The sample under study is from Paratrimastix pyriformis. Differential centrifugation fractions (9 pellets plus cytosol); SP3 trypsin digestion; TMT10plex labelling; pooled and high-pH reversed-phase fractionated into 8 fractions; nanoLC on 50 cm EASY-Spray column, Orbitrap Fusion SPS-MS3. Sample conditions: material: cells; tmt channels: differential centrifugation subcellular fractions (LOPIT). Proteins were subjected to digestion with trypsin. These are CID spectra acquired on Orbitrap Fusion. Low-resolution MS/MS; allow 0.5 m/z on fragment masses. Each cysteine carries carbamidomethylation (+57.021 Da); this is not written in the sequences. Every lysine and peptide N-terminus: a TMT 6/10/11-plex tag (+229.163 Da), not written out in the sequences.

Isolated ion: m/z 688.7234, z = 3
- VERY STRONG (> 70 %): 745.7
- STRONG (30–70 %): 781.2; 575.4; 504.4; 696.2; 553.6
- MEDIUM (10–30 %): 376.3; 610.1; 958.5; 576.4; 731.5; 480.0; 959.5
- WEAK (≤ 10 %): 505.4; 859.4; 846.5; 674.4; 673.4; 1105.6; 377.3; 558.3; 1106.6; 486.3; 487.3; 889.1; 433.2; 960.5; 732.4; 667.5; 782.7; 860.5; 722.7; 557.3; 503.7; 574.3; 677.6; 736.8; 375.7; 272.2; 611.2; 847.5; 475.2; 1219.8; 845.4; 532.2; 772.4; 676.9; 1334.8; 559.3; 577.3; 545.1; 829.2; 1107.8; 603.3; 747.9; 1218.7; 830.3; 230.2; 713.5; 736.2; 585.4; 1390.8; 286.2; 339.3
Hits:
1) QTDVWVFLDGVAQK	99%
PTMs: only the fixed ones | Elemental formula: C90[13C]8H152N20[15N]2O26 | Calculated mass: 2063.1457 Da | Mass error: +1.3 ppm | Bond coverage: 11 of 13 | Protein: Glucosamine-6-phosphate deaminase (PAPYR_5649, A0ABQ8UHG3) | Position in protein: 534-547 | Taxon: Paratrimastix pyriformis | Neutral mass: 2063.148 Da | Order not fixed by the main ion series: Q1-D3
Peaks accounted for: 376.3 (y1+) | 504.4 (y2+) | 575.4 (y3+) | 674.4 (y4+) | 731.5 (y5+) | 846.5 (y6+) | 574.3 (b3+) | 673.4 (b4+) | 859.4 (b5+) | 958.5 (b6+) | 1105.6 (b7+) | 553.6 (b7++) | 1218.7 (b8+) | 610.1 (b8++) | 667.5 (b9++) | 781.2 (b12++) | 486.3 (y2-H2O+) | 558.3 (y3-NH3+) | 480.0 (b6++ or y7++) | 696.2 (b10++ or y10++) | 745.7 (b11++ or y11++) | 377.3 (y1+ 13C) | 505.4 (y2+ 13C) | 559.3 (y3-NH3+ 13C) | 576.4 (y3+ 13C) | 732.4 (y5+ 13C) | 847.5 (y6+ 13C) | 860.5 (b5+ 13C) | 959.5 (b6+ 13C)